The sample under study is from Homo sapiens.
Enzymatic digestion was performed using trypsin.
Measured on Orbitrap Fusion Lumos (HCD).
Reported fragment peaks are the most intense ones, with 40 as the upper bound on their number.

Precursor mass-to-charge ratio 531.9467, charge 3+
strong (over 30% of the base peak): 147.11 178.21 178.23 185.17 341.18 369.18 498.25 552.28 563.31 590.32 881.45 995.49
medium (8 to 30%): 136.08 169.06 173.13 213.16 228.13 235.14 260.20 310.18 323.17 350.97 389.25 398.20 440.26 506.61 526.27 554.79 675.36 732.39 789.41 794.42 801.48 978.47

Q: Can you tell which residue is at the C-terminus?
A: The residue is lysine (K).

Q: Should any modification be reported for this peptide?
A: Yes. Modification(s): a diglycine remnant of ubiquitin on K9.

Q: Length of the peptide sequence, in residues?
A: 13 amino acid residues.

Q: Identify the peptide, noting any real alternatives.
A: EGSLVINSK[GG]NQYK (prob. 99%)

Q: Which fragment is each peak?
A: [(147.11, "y1"), (310.18, "y2"), (552.28, "y4"), (794.42, "y5"), (881.45, "y6"), (995.49, "y7"), (498.25, "y7++"), (554.79, "y8++"), (978.47, "y7-NH3"), (169.06, "b2-H2O"), (369.18, "b4-H2O"), (526.27, "prec-NH3+++"), (185.17, "internal LV-CO"), (213.16, "internal LV"), (228.13, "internal IN"), (136.08, "imm. Y")]